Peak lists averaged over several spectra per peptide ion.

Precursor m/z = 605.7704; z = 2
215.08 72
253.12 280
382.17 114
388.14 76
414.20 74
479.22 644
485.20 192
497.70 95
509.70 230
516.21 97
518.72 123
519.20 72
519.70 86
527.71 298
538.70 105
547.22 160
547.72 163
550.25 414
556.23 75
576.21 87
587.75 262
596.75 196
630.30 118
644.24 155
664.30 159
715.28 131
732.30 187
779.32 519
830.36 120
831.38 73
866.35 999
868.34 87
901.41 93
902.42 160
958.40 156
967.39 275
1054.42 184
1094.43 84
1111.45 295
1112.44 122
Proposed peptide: VGSTSDNAPEPH, 99%
Modified residues: none | Calculated monoisotopic mass: 1209.5262 Da | Share of listed intensity explained: 77% | Bonds covered: 10 of 11
Interpreted peaks:
* 253.12 = y2
* 382.17 = y3
* 479.22 = y4
* 550.25 = y5
* 664.30 = y6
* 779.32 = y7
* 866.35 = y8
* 967.39 = y9
* 1054.42 = y10
* 527.71 = y10 2+
* 1111.45 = y11
* 556.23 = y11 2+
* 547.22 = b6
* 732.30 = b8
* 958.40 = b10
* 518.72 = y10-H2O 2+
* 519.20 = y10-NH3 2+
* 1094.43 = y11-NH3
* 547.72 = y11-NH3 2+
* 414.20 = b5-H2O
* 644.24 = b7-NH3
* 715.28 = b8-NH3
* 596.75 = precursor-H2O 2+
* 388.14 = int SDNA
* 519.70 = y10-NH3 2+ isotope
* 1112.44 = y11 isotope

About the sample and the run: Sampled organism(s): Zea mays. Fragmentation was done with CID.